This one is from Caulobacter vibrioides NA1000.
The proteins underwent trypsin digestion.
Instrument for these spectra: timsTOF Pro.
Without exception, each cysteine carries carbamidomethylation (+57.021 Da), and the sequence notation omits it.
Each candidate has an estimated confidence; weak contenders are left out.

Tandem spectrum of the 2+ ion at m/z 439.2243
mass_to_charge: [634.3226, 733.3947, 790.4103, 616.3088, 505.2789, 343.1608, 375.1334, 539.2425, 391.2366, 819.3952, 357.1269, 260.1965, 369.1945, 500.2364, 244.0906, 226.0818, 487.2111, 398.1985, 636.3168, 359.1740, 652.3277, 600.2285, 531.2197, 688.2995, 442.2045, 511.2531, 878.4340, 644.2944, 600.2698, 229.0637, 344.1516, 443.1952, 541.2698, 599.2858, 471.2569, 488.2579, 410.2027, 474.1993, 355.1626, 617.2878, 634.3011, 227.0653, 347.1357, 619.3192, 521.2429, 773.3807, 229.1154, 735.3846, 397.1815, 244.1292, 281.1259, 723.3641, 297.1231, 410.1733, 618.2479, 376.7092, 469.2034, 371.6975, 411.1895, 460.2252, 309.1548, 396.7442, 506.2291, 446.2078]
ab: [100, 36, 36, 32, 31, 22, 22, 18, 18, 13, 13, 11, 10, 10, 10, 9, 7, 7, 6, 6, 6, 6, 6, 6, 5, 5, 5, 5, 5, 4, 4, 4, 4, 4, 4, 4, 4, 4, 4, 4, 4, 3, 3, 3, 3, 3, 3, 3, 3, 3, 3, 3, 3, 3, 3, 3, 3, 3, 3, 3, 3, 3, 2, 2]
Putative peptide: SGVENMLK
Match probability: 99%
PTMs: none
Molecular formula: C36H64N10O13S
Theoretical neutral mass: 876.4375 Da
Bond coverage: 6 of 7
Source protein: Mitochondrial-type Fe-S cluster assembly protein NFU (CCNA_00060, A0A0H3C5V1)
Location: 170-177
Protein's organism: Caulobacter vibrioides
Precursor neutral mass: 876.434 Da
Ions assigned: 260.1965 = y2 | 391.2366 = y3 | 505.2789 = y4 | 634.3226 = y5 | 733.3947 = y6 | 790.4103 = y7 | 244.1292 = b3 | 487.2111 = b5 | 618.2479 = b6 | 488.2579 = y4-NH3 | 616.3088 = y5-H2O | 309.1548 = y5-NH3^2 | 773.3807 = y7-NH3 | 355.1626 = b4-H2O | 469.2034 = b5-H2O | 226.0818 = int(EN-H2O) | 244.0906 = int(EN) | 343.1608 = int(VEN) | 359.1740 = int(NML) | 375.1334 = int(ENM) | 474.1993 = int(VENM)